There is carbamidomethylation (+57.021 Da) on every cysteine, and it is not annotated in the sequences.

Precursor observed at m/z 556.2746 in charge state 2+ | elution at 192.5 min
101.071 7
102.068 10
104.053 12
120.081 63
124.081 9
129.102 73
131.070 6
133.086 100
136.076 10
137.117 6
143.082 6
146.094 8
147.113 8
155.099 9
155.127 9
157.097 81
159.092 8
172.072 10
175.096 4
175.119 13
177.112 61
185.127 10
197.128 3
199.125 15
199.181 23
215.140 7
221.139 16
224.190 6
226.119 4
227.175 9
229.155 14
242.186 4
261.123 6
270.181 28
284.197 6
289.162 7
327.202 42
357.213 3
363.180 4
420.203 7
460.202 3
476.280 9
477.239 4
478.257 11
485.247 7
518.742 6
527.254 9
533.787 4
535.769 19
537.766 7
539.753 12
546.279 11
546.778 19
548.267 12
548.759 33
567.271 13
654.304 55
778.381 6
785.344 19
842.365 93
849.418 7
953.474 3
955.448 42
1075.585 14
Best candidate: (+43.01)-LLGMSFMNR
Probability: 99%
Molecular formula: C47H78N14O13S2
Share of listed intensity explained: 48%
Cleavages seen: 8 of 8
Taxon: Homo sapiens
Peak identities: 104.05 is imm. M; 120.08 is imm. F; 129.10 is a1; 157.10 is b1; 175.12 is y1; 242.19 is a2; 270.18 is b2; 289.16 is y2; 327.20 is b3; 420.20 is y3; 567.27 is y4; 654.30 is y5; 785.34 is y6; 842.37 is y7; 955.45 is y8

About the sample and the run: The sample derives from Homo sapiens. Sample details: material: cells; strain: 143B.TK- and its rho0 derivative (mixed); method: SILAC labelling, Q Exactive; silac mix: rho0 cells versus parental 143B.TK- cells. The proteins underwent trypsin digestion. Fragmentation mode: HCD.